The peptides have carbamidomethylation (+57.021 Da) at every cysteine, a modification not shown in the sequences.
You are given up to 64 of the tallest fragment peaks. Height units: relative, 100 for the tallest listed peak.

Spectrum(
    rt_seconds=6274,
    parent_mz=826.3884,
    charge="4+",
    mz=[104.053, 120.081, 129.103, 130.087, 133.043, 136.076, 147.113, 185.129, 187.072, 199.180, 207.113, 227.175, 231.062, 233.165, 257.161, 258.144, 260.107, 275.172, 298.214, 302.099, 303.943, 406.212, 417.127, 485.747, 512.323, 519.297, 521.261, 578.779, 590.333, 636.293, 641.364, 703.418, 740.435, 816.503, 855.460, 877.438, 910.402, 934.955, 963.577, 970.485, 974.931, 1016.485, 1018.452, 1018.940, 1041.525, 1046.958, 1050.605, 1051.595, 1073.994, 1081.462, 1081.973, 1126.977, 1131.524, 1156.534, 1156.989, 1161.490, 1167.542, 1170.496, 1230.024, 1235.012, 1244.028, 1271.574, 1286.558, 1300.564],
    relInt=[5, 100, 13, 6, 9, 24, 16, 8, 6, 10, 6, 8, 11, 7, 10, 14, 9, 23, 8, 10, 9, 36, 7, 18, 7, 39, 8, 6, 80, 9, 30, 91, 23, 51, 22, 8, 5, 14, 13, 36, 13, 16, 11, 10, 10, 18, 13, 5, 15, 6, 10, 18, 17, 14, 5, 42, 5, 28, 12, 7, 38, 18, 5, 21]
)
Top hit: IRLEEVDDADDYDNRESGCSFLLALMQK [confident]
Modifications: only the fixed ones
Monoisotopic mass: 3301.5231 Da
Error: +0.4 ppm
Bonds covered: 23 of 27
Protein match: Calpain-1 catalytic subunit (Capn1, O35350)
Position in protein: 399-426
Taxon: Mus musculus
Assigned peaks:
m/z 147.113: y(1)
m/z 275.172: y(2)
m/z 406.212: y(3)
m/z 519.297: y(4)
m/z 590.333: y(5)
m/z 703.418: y(6)
m/z 816.503: y(7)
m/z 963.577: y(8)
m/z 1050.605: y(9)
m/z 877.438: y(15)++
m/z 934.955: y(16)++
m/z 1016.485: y(17)++
m/z 1073.994: y(18)++
m/z 1131.524: y(19)++
m/z 512.323: b(4)
m/z 641.364: b(5)
m/z 740.435: b(6)
m/z 855.460: b(7)
m/z 970.485: b(8)
m/z 485.747: b(8)++
m/z 1041.525: b(9)
m/z 521.261: b(9)++
m/z 578.779: b(10)++
m/z 1271.574: b(11)
m/z 636.293: b(11)++
m/z 910.402: b(15)++
m/z 974.931: b(16)++
m/z 1018.452: b(17)++
m/z 1046.958: b(18)++
m/z 1126.977: b(19)++
m/z 1170.496: b(20)++
m/z 1244.028: b(21)++
m/z 1300.564: b(22)++
m/z 129.103: y(1)-H2O
m/z 130.087: y(1)-NH3
m/z 257.161: y(2)-H2O
m/z 258.144: y(2)-NH3
m/z 1161.490: b(20)-H2O++
m/z 1235.012: b(21)-H2O++
m/z 185.129: int. LA
m/z 187.072: int. DA
m/z 199.180: int. LL-CO
m/z 227.175: int. LL
m/z 231.062: int. DD
m/z 260.107: int. MQ
m/z 298.214: int. LLA
m/z 302.099: int. DDA
m/z 417.127: int. DDAD
m/z 104.053: M immonium
m/z 120.081: F immonium
m/z 133.043: C(cam) immonium
m/z 136.076: Y immonium

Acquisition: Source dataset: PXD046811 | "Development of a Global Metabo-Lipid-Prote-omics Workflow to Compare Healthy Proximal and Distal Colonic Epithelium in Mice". Source species: Mus musculus. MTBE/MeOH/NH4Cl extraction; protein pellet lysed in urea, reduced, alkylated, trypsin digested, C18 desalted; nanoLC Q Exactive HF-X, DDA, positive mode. The peptides come from proteins digested with trypsin. The mass spectrometer used was Q Exactive HF-X, with HCD as the fragmentation method.